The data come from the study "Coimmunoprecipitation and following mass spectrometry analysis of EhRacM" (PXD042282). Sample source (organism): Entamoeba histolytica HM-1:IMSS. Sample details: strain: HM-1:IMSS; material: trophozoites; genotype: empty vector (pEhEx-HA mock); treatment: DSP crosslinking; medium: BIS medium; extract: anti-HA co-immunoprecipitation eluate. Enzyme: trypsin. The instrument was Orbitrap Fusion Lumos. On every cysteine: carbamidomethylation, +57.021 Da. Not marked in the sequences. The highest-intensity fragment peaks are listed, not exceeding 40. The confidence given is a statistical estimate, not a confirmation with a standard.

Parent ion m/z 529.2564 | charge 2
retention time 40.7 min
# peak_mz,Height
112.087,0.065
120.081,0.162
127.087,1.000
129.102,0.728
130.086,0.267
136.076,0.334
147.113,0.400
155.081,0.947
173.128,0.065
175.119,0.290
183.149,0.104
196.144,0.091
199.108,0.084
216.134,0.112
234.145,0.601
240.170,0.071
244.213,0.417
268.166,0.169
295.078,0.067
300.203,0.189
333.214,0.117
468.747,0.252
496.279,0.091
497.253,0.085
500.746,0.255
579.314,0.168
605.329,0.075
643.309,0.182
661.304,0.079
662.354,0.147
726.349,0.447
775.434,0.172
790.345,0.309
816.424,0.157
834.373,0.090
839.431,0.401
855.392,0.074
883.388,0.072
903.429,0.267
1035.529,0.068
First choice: GPLM[+15.9949]M[+15.9949]YVSK (99%)
Calculated mass: 1056.4984 Da
Precursor mass error: -0.1 ppm
Cleavages seen: 8 of 8
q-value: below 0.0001
Order taken from the database: none
Fragment ions: 127.087 is a2+, 155.081 is b2+, 129.102 is y1-H2O+, 234.145 is y2+, 726.349 is y6-CH4SO+, 839.431 is y7-CH4SO+, 147.113 is y1+, 136.076 is immonium Y, 790.345 is y6+, 903.429 is y7+, 130.086 is y1-NH3+, 500.746 is y8++, 468.747 is y8-CH4SO++, 643.309 is y5+, 268.166 is b3+, 579.314 is y5-CH4SO+, 333.214 is y3+, 216.134 is y2-H2O+, 496.279 is y4+, 661.304 is b6-CH4SO+, 240.170 is a3+, 295.078 is int M[+15.9949]M[+15.9949]